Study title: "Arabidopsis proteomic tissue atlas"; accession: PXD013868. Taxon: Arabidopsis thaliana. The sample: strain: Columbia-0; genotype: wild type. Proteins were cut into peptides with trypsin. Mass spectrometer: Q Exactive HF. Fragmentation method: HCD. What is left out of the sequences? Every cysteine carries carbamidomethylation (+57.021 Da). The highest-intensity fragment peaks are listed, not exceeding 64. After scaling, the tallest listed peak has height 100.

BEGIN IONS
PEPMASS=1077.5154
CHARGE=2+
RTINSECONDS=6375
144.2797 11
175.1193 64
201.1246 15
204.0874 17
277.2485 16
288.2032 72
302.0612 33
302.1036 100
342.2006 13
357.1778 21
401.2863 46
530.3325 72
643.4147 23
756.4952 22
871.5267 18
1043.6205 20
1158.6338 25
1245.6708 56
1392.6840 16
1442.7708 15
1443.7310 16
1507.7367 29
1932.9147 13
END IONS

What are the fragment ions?
175.1193 is y1 +R; 288.2032 is y2 +I; 401.2863 is y3 +I; 530.3325 is y4 +E; 643.4147 is y5 +L; 756.4952 is y6 +L; 871.5267 is y7 +D; 1043.6205 is y9 +TA; 1158.6338 is y10 +D; 1245.6708 is y11 +S; 1392.6840 is y12 +M[+15.9949]; 1507.7367 is y13 +D; 201.1246 is b2 +SL; 1443.7310 is y13-64; 357.1778 is b4-18; 342.2006 is int. DLL

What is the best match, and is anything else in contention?
SLSSSGQDM[+15.9949]SDTADLLEIIR [0.99]

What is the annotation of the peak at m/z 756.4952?
The ion y6 gives the peak at m/z 756.4952; it corresponds to the last 6 residues (LLEIIR), charge 1+.

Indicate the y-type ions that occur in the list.
y1, y2, y3, y4, y5, y6, y7, y9, y10, y11, y12 and y13.